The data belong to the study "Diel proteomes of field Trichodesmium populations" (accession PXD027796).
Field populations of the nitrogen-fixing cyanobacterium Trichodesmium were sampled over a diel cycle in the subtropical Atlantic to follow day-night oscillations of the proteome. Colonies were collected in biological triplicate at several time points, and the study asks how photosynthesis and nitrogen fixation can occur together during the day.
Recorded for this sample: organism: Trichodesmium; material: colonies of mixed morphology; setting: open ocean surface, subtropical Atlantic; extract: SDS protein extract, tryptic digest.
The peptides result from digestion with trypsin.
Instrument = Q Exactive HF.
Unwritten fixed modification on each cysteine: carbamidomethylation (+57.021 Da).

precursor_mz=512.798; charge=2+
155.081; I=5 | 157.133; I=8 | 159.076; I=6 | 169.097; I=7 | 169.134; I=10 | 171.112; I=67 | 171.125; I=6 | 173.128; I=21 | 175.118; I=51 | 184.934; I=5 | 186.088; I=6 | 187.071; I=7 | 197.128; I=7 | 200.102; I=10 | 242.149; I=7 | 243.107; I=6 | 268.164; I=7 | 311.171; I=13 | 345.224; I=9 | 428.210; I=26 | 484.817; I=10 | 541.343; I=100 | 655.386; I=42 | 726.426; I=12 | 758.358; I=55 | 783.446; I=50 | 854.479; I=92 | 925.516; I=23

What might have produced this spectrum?
VAAGANPVAVR (99%)

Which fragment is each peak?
{"169.134": "internal PV-CO", "171.112": "b2", "175.118": "y1", "186.088": "internal AN", "197.128": "internal PV", "200.102": "internal AAG", "242.149": "b3", "243.107": "internal GAN", "268.164": "internal PVA", "311.171": "internal NPV", "345.224": "y3", "541.343": "y5", "655.386": "y6", "726.426": "y7", "783.446": "y8", "854.479": "y9", "925.516": "y10"}

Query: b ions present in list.
b2 and b3.

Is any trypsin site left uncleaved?
No site was missed.